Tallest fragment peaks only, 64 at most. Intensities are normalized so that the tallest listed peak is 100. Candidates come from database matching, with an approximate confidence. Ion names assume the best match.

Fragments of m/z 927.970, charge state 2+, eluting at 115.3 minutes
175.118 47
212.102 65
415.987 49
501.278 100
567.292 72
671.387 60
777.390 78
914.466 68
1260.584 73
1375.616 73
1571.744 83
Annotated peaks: y1+ 175.118, y5+ 501.278, y7+ 671.387, y13+ 1260.584, y14+ 1375.616, y16+ 1571.744
Hits:
#1 GLLPVDSSGDGWGLPAGTR | very likely
Modified residues: none
Elemental formula: C81H127N23O27
Monoisotopic mass: 1853.9272 Da
Share of listed intensity explained: 57%
Backbone bonds with an ion: 6 of 18
Protein match: Uncharacterized protein (CHLRE_02g095700v5, A8I2F1)
Species: Chlamydomonas reinhardtii
Observed mass: 1853.925 Da
Stretches of unproven order: G1-L3, P4-V5, S7-W12, G13-L14, P15-T18

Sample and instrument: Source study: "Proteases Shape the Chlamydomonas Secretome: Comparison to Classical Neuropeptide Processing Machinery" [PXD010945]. The sample was sourced from Chlamydomonas reinhardtii. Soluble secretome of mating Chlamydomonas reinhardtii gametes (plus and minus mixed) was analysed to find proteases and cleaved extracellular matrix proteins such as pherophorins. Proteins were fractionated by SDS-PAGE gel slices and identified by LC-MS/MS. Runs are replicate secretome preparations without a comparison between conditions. Experimental condition: material: soluble secretome of mating gametes; extract: SDS-PAGE gel slice, tryptic digest. Enzyme used for proteolysis: trypsin. Measurements were performed with Orbitrap Fusion as the instrument.